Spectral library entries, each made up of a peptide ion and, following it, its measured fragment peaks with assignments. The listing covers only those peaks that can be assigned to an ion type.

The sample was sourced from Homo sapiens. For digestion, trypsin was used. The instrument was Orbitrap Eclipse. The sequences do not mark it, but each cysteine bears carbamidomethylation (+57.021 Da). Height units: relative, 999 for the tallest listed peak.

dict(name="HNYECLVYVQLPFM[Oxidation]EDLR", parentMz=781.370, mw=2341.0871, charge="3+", ms2=[(923.428, 999, "y7"), (916.397, 566, "b7"), (1079.460, 332, "b8"), (859.430, 266, "y7-CH4SO"), (462.218, 223, "y7^2"), (817.329, 196, "b6"), (1036.512, 195, "y8"), (540.234, 179, "b8^2"), (1164.570, 171, "y9"), (589.768, 157, "b9^2"), (1306.587, 147, "b10"), (1178.528, 143, "b9"), (458.702, 134, "b7^2"), (710.339, 114, "b11^2"), (288.203, 106, "y2"), (391.197, 86, "internal YVQ"), (228.134, 83, "internal VQ"), (1419.671, 72, "b11"), (518.760, 72, "y8^2"), (704.245, 70, "b5"), (972.514, 57, "y8-CH4SO"), (263.139, 56, "internal VY"), (409.168, 55, "b6^2"), (1263.639, 49, "y10"), (826.376, 47, "y6"), (235.144, 46, "internal VY-CO"), (1100.572, 43, "y9-CH4SO"), (1147.546, 40, "y9-NH3"), (1427.705, 37, "y11 M+1"), (1426.702, 37, "y11"), (679.308, 35, "y5"), (654.299, 33, "b10^2 M+1"), (888.402, 29, "a7"), (175.119, 28, "y1"), (636.234, 28, "internal PFM[Oxidation]ED"), (352.626, 27, "b5^2"), (214.155, 26, "internal QL-CO"), (544.215, 25, "b4"), (653.798, 25, "b10^2"), (242.150, 24, "internal QL"), (582.789, 24, "y9^2")])
Estimated confidence: 0.99